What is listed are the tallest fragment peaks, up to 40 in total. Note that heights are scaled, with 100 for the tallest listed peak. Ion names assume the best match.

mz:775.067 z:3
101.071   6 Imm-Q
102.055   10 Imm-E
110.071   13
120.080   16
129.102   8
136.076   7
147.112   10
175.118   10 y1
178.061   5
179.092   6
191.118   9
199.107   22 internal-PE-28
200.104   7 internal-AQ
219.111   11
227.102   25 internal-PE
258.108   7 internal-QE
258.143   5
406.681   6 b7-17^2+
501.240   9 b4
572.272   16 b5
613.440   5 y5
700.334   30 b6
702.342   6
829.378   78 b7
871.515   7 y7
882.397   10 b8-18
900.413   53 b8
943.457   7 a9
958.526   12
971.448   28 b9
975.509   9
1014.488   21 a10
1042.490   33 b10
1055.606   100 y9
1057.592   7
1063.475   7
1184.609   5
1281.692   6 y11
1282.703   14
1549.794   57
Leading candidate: RQSEAQEAAAPEPSEEVLLLR
Certainty: firm, 99%
PTMs: none
Elemental formula: C98H163N29O36
Bond coverage: 11 of 20
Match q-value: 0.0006
Neutral mass: 2322.179 Da
Residues the ladder does not order: R1-E4, P11-E12, P13-S14, V17-L20

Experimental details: Proteins were digested with trypsin. The spectra were recorded on Q Exactive. Peaks come from MaxQuant's processed lists, in which most multiply charged fragments are given as 1+.